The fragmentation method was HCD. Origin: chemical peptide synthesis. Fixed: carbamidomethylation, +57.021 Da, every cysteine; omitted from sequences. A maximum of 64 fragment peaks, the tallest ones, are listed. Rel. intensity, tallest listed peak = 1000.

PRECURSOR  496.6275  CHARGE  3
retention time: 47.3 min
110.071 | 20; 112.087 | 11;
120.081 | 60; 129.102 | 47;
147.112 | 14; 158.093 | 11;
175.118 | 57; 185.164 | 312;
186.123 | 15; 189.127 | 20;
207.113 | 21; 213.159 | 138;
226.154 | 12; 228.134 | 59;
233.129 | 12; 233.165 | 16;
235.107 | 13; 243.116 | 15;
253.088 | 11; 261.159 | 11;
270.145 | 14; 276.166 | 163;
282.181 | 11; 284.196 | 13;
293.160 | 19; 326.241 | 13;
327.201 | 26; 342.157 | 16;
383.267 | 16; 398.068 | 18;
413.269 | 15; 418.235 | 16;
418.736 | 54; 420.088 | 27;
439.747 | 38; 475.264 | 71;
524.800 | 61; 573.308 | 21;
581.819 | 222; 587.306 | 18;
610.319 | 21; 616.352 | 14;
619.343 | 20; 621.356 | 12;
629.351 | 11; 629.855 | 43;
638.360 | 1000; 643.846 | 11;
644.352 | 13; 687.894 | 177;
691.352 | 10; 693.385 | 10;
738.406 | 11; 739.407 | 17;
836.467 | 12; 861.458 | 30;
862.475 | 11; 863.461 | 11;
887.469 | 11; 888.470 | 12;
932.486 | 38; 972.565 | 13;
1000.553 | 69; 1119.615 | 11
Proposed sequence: LVLNVAGLRFETR, 99%
Precursor mass error: -0.9 ppm; Cleavages seen: 8 of 12; Observed mass: 1486.861 Da; Residues the ladder does not order: G7-E11
Peak identities: 638.360 y11++; 185.164 a2; 581.819 y10++; 687.894 y12++; 276.166 y2; 213.159 b2; 475.264 y8++; 524.800 y9++; 120.081 immonium F; 228.134 internal LN; 175.118 y1; 932.486 y8-NH3; 439.747 y7++; 861.458 y7-NH3; 327.201 internal VLN; 573.308 y10-NH3++; 326.241 b3; 629.351 y11-H2O++; 158.093 y1-NH3; 112.087 immonium R-NH3; 691.352 y5-NH3